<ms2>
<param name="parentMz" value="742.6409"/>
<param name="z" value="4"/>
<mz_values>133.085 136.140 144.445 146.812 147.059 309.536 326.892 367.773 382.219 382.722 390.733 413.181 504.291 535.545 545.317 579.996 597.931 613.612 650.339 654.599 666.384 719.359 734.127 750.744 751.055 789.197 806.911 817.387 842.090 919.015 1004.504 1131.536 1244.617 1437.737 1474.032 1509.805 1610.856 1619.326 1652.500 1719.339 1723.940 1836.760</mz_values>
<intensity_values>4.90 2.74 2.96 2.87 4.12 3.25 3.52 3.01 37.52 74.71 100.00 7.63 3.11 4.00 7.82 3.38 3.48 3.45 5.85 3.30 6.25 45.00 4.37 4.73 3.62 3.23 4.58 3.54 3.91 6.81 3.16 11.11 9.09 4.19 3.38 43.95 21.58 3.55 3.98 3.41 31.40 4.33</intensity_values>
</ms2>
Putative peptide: [TMT6plex]-N[Deamidated]SLC[Propionamide]PSGGNILTPLLQQDC[Propionamide]HQK[TMT6plex] (80%)
Precursor neutral mass: 2966.534 Da
Fragment assignments:
ion	m/z
b4	719.359
y10	1509.805
y12	1723.940
y11	1610.856
b9	1131.536
b10	1244.617
b3	545.317
int. PSGGN	413.181
y13++	919.015
y8++	650.339

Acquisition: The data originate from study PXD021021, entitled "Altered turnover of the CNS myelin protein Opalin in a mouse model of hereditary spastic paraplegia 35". Origin (species): Mus musculus. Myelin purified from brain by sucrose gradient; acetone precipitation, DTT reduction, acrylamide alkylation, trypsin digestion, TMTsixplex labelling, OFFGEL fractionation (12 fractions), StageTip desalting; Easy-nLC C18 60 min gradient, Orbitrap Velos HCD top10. The sample: material: brain myelin; mixed conditions: wild type and FA2H knockout at 6, 13 and 17 months. Enzyme used for proteolysis: trypsin. Spectra were acquired on LTQ Orbitrap Velos. Processing: isotope clusters collapsed and converted to charge 1; other peaks left as measured.